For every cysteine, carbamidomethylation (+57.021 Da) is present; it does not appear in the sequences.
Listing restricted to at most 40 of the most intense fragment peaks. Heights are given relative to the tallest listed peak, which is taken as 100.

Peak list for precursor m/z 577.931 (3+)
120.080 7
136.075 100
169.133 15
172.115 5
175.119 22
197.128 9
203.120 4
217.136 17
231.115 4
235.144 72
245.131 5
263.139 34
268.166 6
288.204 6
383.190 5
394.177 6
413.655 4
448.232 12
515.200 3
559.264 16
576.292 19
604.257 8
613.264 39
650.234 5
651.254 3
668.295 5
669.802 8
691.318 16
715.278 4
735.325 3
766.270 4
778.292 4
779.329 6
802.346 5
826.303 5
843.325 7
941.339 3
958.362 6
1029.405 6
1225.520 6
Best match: YVMLPVADQDQCIR with an aluminium ion in place of three protons (+23.958 Da); the site is not settled
Confidence: probable, 90%
Protein match: Haptoglobin (HP, P00738) | Taxon: Homo sapiens
Ions assigned:
120.080 7 ?
136.075 100 Imm-Y
169.133 15 int(PV-28)
172.115 5 ?
175.119 22 y1
197.128 9 int(PV)
203.120 4 int(VM-28)
217.136 17 ?
231.115 4 int(VM)
235.144 72 a2
245.131 5 b2-18
263.139 34 b2
268.166 6 int(PVA)
288.204 6 y2
383.190 5 int(PVAD)
394.177 6 b3
413.655 4 y6-17^2
448.232 12 y3
515.200 3 y8^2
559.264 16 y4-17
576.292 19 y4
604.257 8 y10-18^2
613.264 39 y10^2
650.234 5 int(PVADQD[Cation:Al])
651.254 3 ?
668.295 5 ?
669.802 8 y11^2
691.318 16 ?
715.278 4 y5
735.325 3 y12^2
766.270 4 ?
778.292 4 ?
779.329 6 ?
802.346 5 ?
826.303 5 y6-17
843.325 7 y6
941.339 3 y7-17
958.362 6 y7
1029.405 6 y8
1225.520 6 y10

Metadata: This sample is of Homo sapiens origin. The sample: material: L-PRF conditioned medium; extract: conditioned medium, 3 kDa ultrafiltration. Protease for the digest: trypsin. Spectra were acquired by HCD fragmentation; the instrument was LTQ Orbitrap Elite.